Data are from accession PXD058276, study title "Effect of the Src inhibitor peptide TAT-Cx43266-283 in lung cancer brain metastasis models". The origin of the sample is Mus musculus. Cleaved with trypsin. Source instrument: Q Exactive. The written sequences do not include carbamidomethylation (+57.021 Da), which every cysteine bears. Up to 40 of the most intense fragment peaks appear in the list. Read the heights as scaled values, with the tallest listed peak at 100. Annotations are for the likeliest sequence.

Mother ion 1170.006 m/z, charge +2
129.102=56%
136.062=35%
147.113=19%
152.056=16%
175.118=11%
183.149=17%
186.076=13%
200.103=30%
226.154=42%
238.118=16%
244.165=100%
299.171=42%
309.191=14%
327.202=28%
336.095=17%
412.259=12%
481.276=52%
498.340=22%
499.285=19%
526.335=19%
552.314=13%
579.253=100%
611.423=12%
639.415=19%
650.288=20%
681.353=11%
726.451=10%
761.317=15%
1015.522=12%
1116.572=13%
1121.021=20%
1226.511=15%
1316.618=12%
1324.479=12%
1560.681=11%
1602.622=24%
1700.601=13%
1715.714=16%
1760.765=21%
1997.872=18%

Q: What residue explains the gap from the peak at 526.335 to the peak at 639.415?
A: The residue matching the gap of 113.080 is leucine or isoleucine (L/I), residue mass 113.084.

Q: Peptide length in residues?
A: A total of 21 residues.

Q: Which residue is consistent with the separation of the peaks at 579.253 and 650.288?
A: The difference is 71.035, which corresponds to alanine (A), residue mass 71.037.

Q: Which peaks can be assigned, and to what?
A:
147.11 → y(1)
244.17 → y(2)
579.25 → y(5)
650.29 → y(6)
1324.48 → y(12)
1700.60 → y(15)
526.34 → b(5)
639.42 → b(6)
726.45 → b(7)
1015.52 → b(9)
1316.62 → b(12)
1560.68 → b(14)
1760.77 → b(16)
129.10 → y(1)-H2O
226.15 → y(2)-H2O
327.20 → y(3)-H3PO4
481.28 → y(5)-H3PO4
552.31 → y(6)-H3PO4
681.35 → y(7)-H3PO4
761.32 → y(7)-H2O
1226.51 → y(12)-H3PO4
1602.62 → y(15)-H3PO4
1715.71 → y(16)-H3PO4
1997.87 → b(19)-H3PO4
498.34 → a(5)
611.42 → a(6)
1121.02 → prec-H3PO4++
200.10 → internal AQ
299.17 → internal VAQ
336.10 → internal PGT(ph)

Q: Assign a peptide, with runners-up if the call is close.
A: KVAQVLSCEGEDEDEAPGT(ph)PK
Match confidence: very strong
Other candidates: none close